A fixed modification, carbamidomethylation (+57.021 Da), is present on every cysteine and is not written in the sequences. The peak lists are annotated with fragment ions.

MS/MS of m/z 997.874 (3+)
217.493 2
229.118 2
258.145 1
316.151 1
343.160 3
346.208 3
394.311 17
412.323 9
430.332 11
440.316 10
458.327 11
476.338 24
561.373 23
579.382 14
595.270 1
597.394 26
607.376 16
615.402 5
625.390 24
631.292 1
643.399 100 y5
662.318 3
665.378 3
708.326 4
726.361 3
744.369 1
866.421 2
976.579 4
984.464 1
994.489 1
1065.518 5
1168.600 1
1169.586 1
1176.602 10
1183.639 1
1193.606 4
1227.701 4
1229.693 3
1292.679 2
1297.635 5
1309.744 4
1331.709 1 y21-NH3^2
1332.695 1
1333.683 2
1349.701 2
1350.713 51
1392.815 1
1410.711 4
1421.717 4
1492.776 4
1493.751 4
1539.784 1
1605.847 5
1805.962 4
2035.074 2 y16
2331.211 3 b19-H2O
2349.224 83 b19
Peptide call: QLAFQQQLIQM[Oxidation]QQLQQQHILNLQR (55%)
Precursor neutral mass: 2990.600 Da

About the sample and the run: The origin of the sample is Danio rerio. Conditions of this sample: material: regenerating mandible tissue. Digestion of the proteins employed trypsin. Instrument: Q Exactive HF. Peaks come from MaxQuant's processed lists, in which most multiply charged fragments are given as 1+.